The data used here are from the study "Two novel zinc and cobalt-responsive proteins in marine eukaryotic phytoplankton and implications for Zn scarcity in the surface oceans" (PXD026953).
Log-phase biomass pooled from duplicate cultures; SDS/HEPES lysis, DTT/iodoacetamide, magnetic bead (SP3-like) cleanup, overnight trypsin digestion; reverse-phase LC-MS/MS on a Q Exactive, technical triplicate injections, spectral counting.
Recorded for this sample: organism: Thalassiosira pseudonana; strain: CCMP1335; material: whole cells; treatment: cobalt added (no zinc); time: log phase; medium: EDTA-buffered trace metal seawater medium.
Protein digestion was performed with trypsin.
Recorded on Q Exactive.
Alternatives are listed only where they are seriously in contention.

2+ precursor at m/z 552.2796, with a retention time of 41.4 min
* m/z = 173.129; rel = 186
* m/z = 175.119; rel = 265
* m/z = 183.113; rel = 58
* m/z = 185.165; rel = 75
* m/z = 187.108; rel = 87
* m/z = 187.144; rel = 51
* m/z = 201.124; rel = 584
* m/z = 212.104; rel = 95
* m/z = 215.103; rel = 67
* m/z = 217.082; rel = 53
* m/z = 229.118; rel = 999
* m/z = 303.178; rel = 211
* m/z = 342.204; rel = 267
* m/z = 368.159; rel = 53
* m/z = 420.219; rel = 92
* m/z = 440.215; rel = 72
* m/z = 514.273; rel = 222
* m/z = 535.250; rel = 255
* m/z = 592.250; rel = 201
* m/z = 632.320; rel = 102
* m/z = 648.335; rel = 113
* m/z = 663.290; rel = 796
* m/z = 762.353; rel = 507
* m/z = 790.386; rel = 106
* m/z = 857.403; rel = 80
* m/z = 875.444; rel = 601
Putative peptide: VELVAC(cam)EQR
P(correct): 0.99
Close rivals: none found
Modifications: carbamidomethylation on C6
Elemental formula: C45H78N14O16S
Error: +0.5 ppm
Explained intensity: 71%
Cleavages seen: 6 of 8
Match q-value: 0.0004
Fragment ions:
y1 175.119
a2 201.124
b2 229.118
y2 303.178
b3 342.204
y4 592.250
y5 663.290
y6 762.353
y7 875.444